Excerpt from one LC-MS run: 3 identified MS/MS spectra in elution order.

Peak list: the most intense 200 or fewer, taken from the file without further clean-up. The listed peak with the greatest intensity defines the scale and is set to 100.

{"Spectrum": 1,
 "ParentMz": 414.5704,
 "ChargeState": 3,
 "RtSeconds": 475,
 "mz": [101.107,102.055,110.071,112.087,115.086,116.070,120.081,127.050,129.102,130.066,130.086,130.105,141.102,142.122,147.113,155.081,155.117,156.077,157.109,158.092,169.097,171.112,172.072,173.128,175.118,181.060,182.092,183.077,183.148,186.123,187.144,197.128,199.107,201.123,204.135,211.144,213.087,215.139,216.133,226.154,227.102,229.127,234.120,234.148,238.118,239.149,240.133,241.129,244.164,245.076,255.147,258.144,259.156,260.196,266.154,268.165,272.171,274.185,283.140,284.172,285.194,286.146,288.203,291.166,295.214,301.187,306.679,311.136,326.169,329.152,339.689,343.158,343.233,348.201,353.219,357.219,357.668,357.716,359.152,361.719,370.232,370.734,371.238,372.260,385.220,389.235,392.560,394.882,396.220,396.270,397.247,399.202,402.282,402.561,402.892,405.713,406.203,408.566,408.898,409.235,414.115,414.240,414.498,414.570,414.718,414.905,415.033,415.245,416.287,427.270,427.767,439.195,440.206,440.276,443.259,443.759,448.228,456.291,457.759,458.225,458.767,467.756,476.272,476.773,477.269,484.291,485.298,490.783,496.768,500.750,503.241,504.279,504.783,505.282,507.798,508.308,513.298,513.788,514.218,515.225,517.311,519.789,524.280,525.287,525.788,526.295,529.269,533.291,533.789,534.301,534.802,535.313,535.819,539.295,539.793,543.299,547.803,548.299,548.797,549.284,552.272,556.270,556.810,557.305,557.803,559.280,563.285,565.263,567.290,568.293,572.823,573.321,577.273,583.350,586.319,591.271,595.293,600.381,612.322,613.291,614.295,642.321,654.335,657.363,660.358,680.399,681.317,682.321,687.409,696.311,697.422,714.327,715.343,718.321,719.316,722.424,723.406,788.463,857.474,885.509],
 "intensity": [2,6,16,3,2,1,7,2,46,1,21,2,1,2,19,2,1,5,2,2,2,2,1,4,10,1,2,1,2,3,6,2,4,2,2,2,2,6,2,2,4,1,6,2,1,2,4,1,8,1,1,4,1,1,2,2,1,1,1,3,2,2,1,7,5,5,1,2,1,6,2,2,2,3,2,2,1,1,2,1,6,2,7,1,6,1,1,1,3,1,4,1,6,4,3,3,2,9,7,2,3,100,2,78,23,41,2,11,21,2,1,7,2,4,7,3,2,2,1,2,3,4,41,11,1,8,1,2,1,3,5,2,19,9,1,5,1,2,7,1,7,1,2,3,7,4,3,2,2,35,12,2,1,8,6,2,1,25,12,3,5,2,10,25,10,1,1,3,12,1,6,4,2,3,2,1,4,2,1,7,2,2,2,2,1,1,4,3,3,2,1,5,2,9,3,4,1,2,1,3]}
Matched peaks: 147.113 -> y1, 234.148 -> y2, 291.166 -> y3, 503.241 -> y5, 543.299 -> y10++, 385.220 -> b3, 484.291 -> b4, 583.350 -> b5, 370.232 -> b6++, 476.272 -> b8++, 504.783 -> b9++, 548.299 -> b10++, 129.102 -> y1-H2O, 130.086 -> y1-NH3, 216.133 -> y2-H2O, 642.321 -> y6-NH3, 722.424 -> b6-NH3, 361.719 -> b6-NH3++, 467.756 -> b8-NH3++, 539.295 -> b10-H2O++, 456.291 -> a4, 408.566 -> prec-H2O+++, 414.570 -> prec+++, 101.107 -> imm(K), 102.055 -> imm(E), 112.087 -> imm(R-NH3), 130.105 -> y1-H2O isotope, 370.734 -> b6++ isotope, 408.898 -> prec-H2O+++ isotope, 409.235 -> prec-H2O+++ 2nd isotope, 414.905 -> prec+++ isotope, 476.773 -> b8++ isotope, 485.298 -> b4 isotope, 505.282 -> b9++ isotope, 539.793 -> b10-H2O++ isotope, 548.797 -> b10++ isotope
Peptide: REVVVRPDGSK
Conf.: 0.99
Alternative assignments: nothing close

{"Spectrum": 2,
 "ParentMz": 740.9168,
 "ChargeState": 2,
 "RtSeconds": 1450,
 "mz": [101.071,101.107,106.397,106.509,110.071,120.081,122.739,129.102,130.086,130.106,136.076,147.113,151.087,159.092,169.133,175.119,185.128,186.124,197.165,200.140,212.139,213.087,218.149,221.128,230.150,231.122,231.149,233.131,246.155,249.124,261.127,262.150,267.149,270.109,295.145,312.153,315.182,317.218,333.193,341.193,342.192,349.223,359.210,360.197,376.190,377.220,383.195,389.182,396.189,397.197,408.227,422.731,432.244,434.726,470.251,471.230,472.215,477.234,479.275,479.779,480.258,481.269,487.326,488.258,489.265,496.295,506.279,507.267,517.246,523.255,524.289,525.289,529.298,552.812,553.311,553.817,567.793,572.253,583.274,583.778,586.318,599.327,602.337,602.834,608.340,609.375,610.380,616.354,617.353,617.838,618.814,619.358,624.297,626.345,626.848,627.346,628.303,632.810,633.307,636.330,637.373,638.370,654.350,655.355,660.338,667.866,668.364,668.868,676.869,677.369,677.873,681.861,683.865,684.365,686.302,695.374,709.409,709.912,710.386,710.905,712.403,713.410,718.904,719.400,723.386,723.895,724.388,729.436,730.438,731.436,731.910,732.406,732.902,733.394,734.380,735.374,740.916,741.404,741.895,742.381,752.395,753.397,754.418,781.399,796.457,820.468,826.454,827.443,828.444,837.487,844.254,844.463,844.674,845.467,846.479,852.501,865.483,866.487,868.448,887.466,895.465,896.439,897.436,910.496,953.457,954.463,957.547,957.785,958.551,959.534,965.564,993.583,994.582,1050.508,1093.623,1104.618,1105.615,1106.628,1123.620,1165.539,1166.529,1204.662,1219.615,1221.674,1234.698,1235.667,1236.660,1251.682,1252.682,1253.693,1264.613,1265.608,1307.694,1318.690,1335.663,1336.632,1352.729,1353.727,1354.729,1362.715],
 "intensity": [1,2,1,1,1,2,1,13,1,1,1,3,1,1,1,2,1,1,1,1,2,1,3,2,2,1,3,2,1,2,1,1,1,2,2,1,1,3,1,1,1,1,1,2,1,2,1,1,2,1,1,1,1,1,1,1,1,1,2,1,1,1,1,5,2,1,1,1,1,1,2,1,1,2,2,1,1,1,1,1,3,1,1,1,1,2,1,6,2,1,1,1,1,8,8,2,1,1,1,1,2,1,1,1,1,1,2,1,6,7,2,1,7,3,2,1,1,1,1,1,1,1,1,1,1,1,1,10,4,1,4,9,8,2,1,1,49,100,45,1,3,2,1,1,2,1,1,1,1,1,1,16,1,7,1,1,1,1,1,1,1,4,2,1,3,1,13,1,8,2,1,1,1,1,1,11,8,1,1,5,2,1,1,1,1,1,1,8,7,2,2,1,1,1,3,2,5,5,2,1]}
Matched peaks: 175.119 -> y1, 246.155 -> y2, 360.197 -> y3, 488.258 -> y4, 616.354 -> y5, 729.436 -> y6, 844.463 -> y7, 422.731 -> y7++, 957.547 -> y8, 479.275 -> y8++, 1104.618 -> y9, 552.812 -> y9++, 1251.682 -> y10, 626.345 -> y10++, 1352.729 -> y11, 676.869 -> y11++, 230.150 -> b2, 377.220 -> b3, 524.289 -> b4, 637.373 -> b5, 752.395 -> b6, 865.483 -> b7, 993.583 -> b8, 1235.667 -> b10, 471.230 -> y4-NH3, 599.327 -> y5-NH3, 712.403 -> y6-NH3, 826.454 -> y7-H2O, 827.443 -> y7-NH3, 617.838 -> y10-NH3++, 667.866 -> y11-H2O++, 668.364 -> y11-NH3++, 212.139 -> b2-H2O, 359.210 -> b3-H2O, 506.279 -> b4-H2O, 507.267 -> b4-NH3, 619.358 -> b5-H2O, 734.380 -> b6-H2O, 735.374 -> b6-NH3, 101.107 -> a1, 349.223 -> a3, 496.295 -> a4, 609.375 -> a5, 837.487 -> a7, 731.910 -> prec-H2O++, 732.406 -> prec-NH3++, 740.916 -> prec++, 221.128 -> internal TF-CO, 249.124 -> internal TF, 267.149 -> internal FF-CO, 295.145 -> internal FF, 376.190 -> internal FLD, 396.189 -> internal TFF, 408.227 -> internal FFL, 523.255 -> internal FFLD, 101.071 -> imm(Q), 120.081 -> imm(F), 479.779 -> y8++ isotope, 489.265 -> y4 isotope, 525.289 -> b4 isotope, 553.311 -> y9++ isotope, 553.817 -> y9++ 2nd isotope, 610.380 -> a5 isotope, 617.353 -> y5 isotope, 626.848 -> y10++ isotope, 627.346 -> y10++ 2nd isotope, 638.370 -> b5 isotope, 668.868 -> y11-NH3++ isotope, 677.369 -> y11++ isotope, 677.873 -> y11++ 2nd isotope, 730.438 -> y6 isotope, 731.436 -> y6 2nd isotope, 732.902 -> prec-NH3++ isotope, 753.397 -> b6 isotope, 828.444 -> y7-NH3 isotope, 845.467 -> y7 isotope, 866.487 -> b7 isotope, 958.551 -> y8 isotope, 994.582 -> b8 isotope, 1105.615 -> y9 isotope, 1106.628 -> y9 2nd isotope, 1236.660 -> b10 isotope, 1252.682 -> y10 isotope, 1253.693 -> y10 2nd isotope, 1353.727 -> y11 isotope, 1354.729 -> y11 2nd isotope
Peptide: KTFFLDLKQNAR
Conf.: 0.99
Alternative assignments: nothing close
Probable second peptide in the scan: DGWGRNPLGPDVAK [z=2] - 147.113 -> y1, 218.149 -> y2, 317.218 -> y3, 432.244 -> y4, 529.298 -> y5, 586.318 -> y6, 686.302 -> b6, 796.457 -> y8, 896.439 -> b8, 910.496 -> y9, 953.457 -> b9, 1050.508 -> b10, 1123.620 -> y11, 1165.539 -> b11, 1264.613 -> b12

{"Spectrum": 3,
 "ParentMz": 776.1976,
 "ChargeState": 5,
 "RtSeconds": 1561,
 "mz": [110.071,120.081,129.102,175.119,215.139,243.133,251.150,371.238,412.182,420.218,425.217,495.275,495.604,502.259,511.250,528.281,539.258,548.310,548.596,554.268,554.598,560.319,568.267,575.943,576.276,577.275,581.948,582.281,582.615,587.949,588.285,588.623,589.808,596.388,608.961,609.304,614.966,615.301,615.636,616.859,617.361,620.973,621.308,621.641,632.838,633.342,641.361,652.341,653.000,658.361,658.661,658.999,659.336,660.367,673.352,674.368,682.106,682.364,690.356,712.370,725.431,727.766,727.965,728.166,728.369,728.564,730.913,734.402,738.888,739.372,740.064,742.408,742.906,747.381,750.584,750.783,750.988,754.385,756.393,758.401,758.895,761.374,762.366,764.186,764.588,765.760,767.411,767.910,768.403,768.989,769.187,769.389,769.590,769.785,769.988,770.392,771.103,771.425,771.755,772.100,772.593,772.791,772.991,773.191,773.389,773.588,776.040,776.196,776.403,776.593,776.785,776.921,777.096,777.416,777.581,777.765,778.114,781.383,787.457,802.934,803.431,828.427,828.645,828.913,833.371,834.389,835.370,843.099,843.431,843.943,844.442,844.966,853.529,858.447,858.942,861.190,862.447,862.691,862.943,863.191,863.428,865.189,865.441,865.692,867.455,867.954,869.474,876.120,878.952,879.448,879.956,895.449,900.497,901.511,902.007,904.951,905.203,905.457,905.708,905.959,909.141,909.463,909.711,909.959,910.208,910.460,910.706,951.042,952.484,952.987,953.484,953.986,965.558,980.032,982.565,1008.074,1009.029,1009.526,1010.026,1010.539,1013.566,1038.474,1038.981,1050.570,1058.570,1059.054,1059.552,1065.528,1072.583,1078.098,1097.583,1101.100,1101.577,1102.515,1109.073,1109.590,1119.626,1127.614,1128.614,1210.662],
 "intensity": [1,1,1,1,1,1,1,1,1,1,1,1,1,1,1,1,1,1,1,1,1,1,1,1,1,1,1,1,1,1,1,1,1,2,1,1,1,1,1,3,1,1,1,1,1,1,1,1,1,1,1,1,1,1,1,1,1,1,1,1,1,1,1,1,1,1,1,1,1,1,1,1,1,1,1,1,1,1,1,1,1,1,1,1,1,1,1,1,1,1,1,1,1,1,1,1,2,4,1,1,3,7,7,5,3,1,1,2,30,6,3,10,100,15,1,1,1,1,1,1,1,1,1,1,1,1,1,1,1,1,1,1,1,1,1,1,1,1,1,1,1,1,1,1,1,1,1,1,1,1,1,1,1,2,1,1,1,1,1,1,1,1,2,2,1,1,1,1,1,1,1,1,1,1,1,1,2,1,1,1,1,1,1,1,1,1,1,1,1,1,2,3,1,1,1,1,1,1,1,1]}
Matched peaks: 175.119 -> y1, 420.218 -> y4, 548.310 -> y5, 742.408 -> y13++, 495.275 -> y13+++, 843.431 -> y15++, 878.952 -> y16++, 952.484 -> y17++, 1009.029 -> y18++, 1058.570 -> y19++, 1109.073 -> y20++, 727.766 -> y34^5, 243.133 -> b2, 762.366 -> b15++, 554.268 -> b16+++, 587.949 -> b17+++, 620.973 -> b18+++, 658.661 -> b19+++, 769.389 -> y7-NH3, 511.250 -> b10-NH3++, 568.267 -> b11-H2O++, 215.139 -> a2, 772.593 -> prec-H2O^5, 772.791 -> prec-NH3^5, 776.196 -> prec^5, 110.071 -> imm(H), 120.081 -> imm(F), 554.598 -> b16+++ isotope, 588.285 -> b17+++ isotope, 588.623 -> b17+++ 2nd isotope, 621.308 -> b18+++ isotope, 621.641 -> b18+++ 2nd isotope, 658.999 -> b19+++ isotope, 659.336 -> b19+++ 2nd isotope, 727.965 -> y34^5 isotope, 728.166 -> y34^5 2nd isotope, 728.369 -> y34^5 3rd isotope, 742.906 -> y13++ isotope, 772.991 -> prec-NH3^5 isotope, 773.191 -> prec-NH3^5 2nd isotope, 773.389 -> prec-NH3^5 3rd isotope, 879.448 -> y16++ isotope, 879.956 -> y16++ 2nd isotope, 952.987 -> y17++ isotope, 953.484 -> y17++ 2nd isotope, 953.986 -> y17++ 3rd isotope, 1009.526 -> y18++ isotope, 1010.026 -> y18++ 2nd isotope
Peptide: EIGMHSLRGGDVVGDHTVIFASDGERLELTHKASSR
Conf.: 0.90
Alternative assignments: nothing close
Probable second peptide in the scan: KGENVIDILDLHEKEPKPVR [z=3] - 371.238 -> y3, 528.281 -> b5, 596.388 -> y5, 641.361 -> b6, 725.431 -> y6, 756.393 -> b7, 853.529 -> y7, 869.474 -> b8, 982.565 -> y8, 1097.583 -> b10, 1119.626 -> y9, 1210.662 -> b11

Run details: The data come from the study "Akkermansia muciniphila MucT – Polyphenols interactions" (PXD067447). Derived from Akkermansia muciniphila ATCC BAA-835. Sample conditions: strain: MucT (ATCC BAA-835); material: cells; medium: basal medium; treatment: vehicle control; time: 12 h. Proteolysis was carried out with trypsin. Run on Orbitrap Exploris 480, fragmented with HCD.